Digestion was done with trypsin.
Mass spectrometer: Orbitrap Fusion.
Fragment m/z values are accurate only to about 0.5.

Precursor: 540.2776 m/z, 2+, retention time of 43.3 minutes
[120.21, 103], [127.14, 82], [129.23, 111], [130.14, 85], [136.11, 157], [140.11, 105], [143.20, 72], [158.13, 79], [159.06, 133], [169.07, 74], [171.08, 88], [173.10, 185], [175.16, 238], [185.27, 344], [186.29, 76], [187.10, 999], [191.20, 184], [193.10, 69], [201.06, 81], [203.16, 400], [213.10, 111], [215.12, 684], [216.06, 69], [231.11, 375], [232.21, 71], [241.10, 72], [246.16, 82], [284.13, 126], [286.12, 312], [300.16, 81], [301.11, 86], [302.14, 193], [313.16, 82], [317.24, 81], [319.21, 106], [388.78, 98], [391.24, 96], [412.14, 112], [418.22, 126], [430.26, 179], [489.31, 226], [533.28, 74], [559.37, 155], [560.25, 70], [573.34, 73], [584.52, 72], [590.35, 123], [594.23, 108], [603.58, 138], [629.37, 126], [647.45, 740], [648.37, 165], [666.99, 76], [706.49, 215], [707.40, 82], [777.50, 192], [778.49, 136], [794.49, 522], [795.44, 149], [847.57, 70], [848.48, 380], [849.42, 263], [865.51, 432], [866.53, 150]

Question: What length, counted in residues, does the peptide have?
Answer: 11 residues long.

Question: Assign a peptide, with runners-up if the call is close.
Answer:
1. DVAFGTAVSGR 0.99

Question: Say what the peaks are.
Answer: [(175.16, "y1"), (232.21, "y2"), (319.21, "y3"), (418.22, "y4"), (489.31, "y5"), (590.35, "y6"), (647.45, "y7"), (794.49, "y8"), (865.51, "y9"), (215.12, "b2"), (286.12, "b3"), (848.48, "b9"), (158.13, "y1-NH3"), (629.37, "y7-H2O"), (847.57, "y9-H2O"), (187.10, "a2"), (120.21, "Imm-F"), (648.37, "y7 isotope"), (795.44, "y8 isotope"), (849.42, "b9 isotope"), (866.53, "y9 isotope")]

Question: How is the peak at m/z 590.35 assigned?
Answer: m/z 590.35 is due to y6, that is, the last 6 residues (TAVSGR), charge 1+.